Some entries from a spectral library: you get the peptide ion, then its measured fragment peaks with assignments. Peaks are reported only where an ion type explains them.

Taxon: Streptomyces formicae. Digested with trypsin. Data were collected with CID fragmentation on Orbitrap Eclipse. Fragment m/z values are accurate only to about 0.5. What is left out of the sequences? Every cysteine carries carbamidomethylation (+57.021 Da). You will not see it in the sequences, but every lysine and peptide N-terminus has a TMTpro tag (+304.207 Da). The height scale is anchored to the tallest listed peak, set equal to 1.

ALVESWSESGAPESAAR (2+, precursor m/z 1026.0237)
BEGIN PEAKS
- 348.29 | 0.058 = a1;
- 376.24 | 0.379 = b1;
- 404.21 | 0.125 = y4;
- 461.36 | 0.050 = a2;
- 489.34 | 0.326 = b2;
- 560.41 | 0.052 = a3;
- 588.41 | 0.406 = b3;
- 613.31 | 0.084 = y6-NH3;
- 630.38 | 0.554 = y6;
- 689.42 | 0.047 = a4;
- 701.26 | 0.088 = y7;
- 717.43 | 0.520 = b4;
- 758.40 | 0.203 = y8;
- 786.39 | 0.066 = b5-H2O;
- 804.44 | 0.237 = b5;
- 845.41 | 0.505 = y9;
- 846.49 | 0.048 = y9 iso1;
- 962.54 | 0.091 = a6;
- 972.46 | 0.163 = b6-H2O;
- 974.50 | 0.182 = y10;
- 990.55 | 0.161 = b6;
- 1016.94 | 0.047 = p-H2O^2;
- 1059.49 | 0.055 = b7-H2O;
- 1061.49 | 0.512 = y11;
- 1062.40 | 0.063 = y11 iso1;
- 1077.54 | 0.117 = b7;
- 1178.58 | 0.052 = a8;
- 1188.67 | 0.138 = b8-H2O;
- 1206.61 | 0.349 = b8;
- 1247.57 | 0.342 = y12;
- 1293.61 | 0.162 = b9;
- 1294.60 | 0.048 = b9 iso1;
- 1332.62 | 0.059 = b10-H2O;
- 1334.58 | 0.887 = y13;
- 1335.57 | 0.136 = y13 iso1;
- 1350.66 | 0.207 = b10;
- 1393.63 | 0.055 = a11;
- 1403.69 | 0.054 = b11-H2O;
- 1421.66 | 0.885 = b11;
- 1445.58 | 0.124 = y14-H2O;
- 1463.63 | 1.000 = y14;
- 1464.57 | 0.150 = y14 iso1;
- 1562.68 | 0.682 = y15;
- 1563.66 | 0.113 = y15 iso1;
- 1647.80 | 0.202 = b13;
- 1675.77 | 0.634 = y16;
- 1676.73 | 0.115 = y16 iso1;
- 1876.86 | 0.104 = b16;
- 1877.83 | 0.057 = b16 iso1
END PEAKS
Confidence: 99%

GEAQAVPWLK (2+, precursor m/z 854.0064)
BEGIN PEAKS
- 451.37 | 0.338 = y1;
- 452.19 | 0.036 = y1 iso1;
- 491.24 | 0.102 = b2;
- 562.32 | 0.088 = b3;
- 564.41 | 0.386 = y2;
- 690.40 | 0.249 = b4;
- 750.49 | 0.077 = y3;
- 761.38 | 1.000 = b5;
- 829.49 | 0.087 = y4-H2O;
- 832.46 | 0.173 = a6;
- 844.94 | 0.086 = p-H2O^2;
- 847.55 | 0.855 = y4;
- 848.53 | 0.029 = y4 iso1;
- 860.45 | 0.696 = b6;
- 861.38 | 0.105 = b6 iso1;
- 946.50 | 0.193 = y5;
- 957.54 | 0.030 = b7;
- 1017.63 | 0.120 = y6;
- 1143.66 | 0.124 = b8;
- 1216.68 | 0.052 = y8;
- 1256.68 | 0.201 = b9
END PEAKS
Confidence: 99%

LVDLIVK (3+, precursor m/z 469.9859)
BEGIN PEAKS
- 275.65 | 0.165 = y2^2;
- 373.25 | 0.109 = b4^2;
- 429.76 | 1.000 = b5^2;
- 451.30 | 0.660 = y1;
- 479.31 | 0.205 = b6^2;
- 532.40 | 0.030 = y2-H2O;
- 550.41 | 0.668 = y2;
- 551.34 | 0.132 = y2 iso1;
- 632.41 | 0.027 = b3;
- 745.52 | 0.357 = b4;
- 746.46 | 0.115 = b4 iso1;
- 858.64 | 0.171 = b5;
- 859.60 | 0.056 = b5 iso1
END PEAKS
Confidence: 98%

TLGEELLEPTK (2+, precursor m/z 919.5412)
BEGIN PEAKS
- 406.31 | 0.043 = b1;
- 451.30 | 0.085 = y1;
- 519.26 | 0.041 = b2;
- 552.40 | 0.026 = y2;
- 576.45 | 0.024 = b3;
- 631.44 | 0.026 = y3-H2O;
- 649.44 | 0.828 = y3;
- 650.41 | 0.044 = y3 iso1;
- 705.41 | 0.081 = b4;
- 760.45 | 0.131 = y4-H2O;
- 778.48 | 0.196 = y4;
- 834.47 | 0.152 = b5;
- 891.51 | 0.100 = y5;
- 910.55 | 0.086 = p-H2O^2;
- 947.53 | 0.182 = b6;
- 948.48 | 0.019 = b6 iso1;
- 1004.59 | 0.079 = y6;
- 1032.71 | 0.025 = a7;
- 1060.62 | 0.326 = b7;
- 1061.52 | 0.059 = b7 iso1;
- 1133.70 | 0.093 = y7;
- 1189.66 | 1.000 = b8;
- 1262.64 | 0.026 = y8;
- 1319.78 | 0.112 = y9;
- 1320.65 | 0.026 = y9 iso1;
- 1387.81 | 0.055 = b10;
- 1432.80 | 0.095 = y10;
- 1433.85 | 0.020 = y10 iso1
END PEAKS
Confidence: 99%